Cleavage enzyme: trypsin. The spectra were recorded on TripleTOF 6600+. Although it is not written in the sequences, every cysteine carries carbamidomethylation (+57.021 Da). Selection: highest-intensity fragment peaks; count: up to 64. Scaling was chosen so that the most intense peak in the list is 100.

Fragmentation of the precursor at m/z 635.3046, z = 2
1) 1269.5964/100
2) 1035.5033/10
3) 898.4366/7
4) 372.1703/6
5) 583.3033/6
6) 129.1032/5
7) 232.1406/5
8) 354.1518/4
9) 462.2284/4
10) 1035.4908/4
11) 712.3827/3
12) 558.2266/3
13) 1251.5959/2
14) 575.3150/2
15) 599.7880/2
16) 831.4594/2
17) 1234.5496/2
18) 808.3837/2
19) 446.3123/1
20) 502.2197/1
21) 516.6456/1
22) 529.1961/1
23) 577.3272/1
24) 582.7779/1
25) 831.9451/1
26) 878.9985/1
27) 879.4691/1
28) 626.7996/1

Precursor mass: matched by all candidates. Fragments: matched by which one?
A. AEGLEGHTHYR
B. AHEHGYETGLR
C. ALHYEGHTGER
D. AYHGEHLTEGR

Choice D, AYHGEHLTEGR. Matched b and y ions per candidate: 1 for A, 2 for B, 3 for C and 10 for D.

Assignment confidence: secure, 99%
What each peak is: y2+ = 232.1406, b3-H2O+ = 354.1518, b3+ = 372.1703, y4+ = 462.2284, b5+ = 558.2266, y5+ = 575.3150, y10++ = 599.7880, parent-NH3++ = 626.7996, y6+ = 712.3827, b7+ = 808.3837, y8+ = 898.4366, y9+ = 1035.4908, parent+ = 1269.5964